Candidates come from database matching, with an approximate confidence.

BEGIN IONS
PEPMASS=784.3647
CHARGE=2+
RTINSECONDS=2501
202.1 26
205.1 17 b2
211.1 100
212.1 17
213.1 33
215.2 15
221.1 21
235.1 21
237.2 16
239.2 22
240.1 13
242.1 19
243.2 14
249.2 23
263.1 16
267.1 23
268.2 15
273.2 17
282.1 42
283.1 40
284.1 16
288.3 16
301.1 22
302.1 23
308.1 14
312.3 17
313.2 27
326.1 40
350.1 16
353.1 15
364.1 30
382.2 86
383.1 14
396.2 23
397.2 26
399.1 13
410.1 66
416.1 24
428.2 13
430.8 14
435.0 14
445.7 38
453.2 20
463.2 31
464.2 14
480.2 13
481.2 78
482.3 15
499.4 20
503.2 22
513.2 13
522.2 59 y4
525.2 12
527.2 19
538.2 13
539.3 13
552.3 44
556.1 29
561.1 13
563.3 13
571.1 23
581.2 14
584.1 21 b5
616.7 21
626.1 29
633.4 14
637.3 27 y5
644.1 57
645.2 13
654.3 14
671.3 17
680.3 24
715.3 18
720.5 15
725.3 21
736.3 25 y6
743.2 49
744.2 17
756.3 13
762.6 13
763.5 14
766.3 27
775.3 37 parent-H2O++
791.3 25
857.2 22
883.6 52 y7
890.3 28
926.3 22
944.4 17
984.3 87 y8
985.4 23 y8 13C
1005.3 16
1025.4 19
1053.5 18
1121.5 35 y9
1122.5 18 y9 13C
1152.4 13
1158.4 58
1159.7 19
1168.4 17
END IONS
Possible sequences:
1. FGIEHTFVDMTDR	probable, 90%
Modifications: none
Theoretical neutral mass: 1566.7137 Da
Explained intensity: 16%
Bond coverage: 7 of 12
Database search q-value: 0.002
From protein: Cystathionine beta-lyase MetC (metC, O31632)
Taxon: Bacillus subtilis
Measured neutral mass: 1566.715 Da

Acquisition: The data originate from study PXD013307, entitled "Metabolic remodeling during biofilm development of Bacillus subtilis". Taxonomy: Bacillus subtilis subsp. subtilis NCIB 3610 = ATCC 6051 = DSM 10. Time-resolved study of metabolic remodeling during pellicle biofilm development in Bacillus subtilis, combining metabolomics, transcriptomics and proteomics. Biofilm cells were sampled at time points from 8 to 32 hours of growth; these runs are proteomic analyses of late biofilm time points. Experimental condition: strain: NCIB 3610; material: pellicle biofilm cells; time: 32 h. Cleavage enzyme: trypsin. Fragmentation type: HCD. Fragment m/z values are accurate only to about 0.5.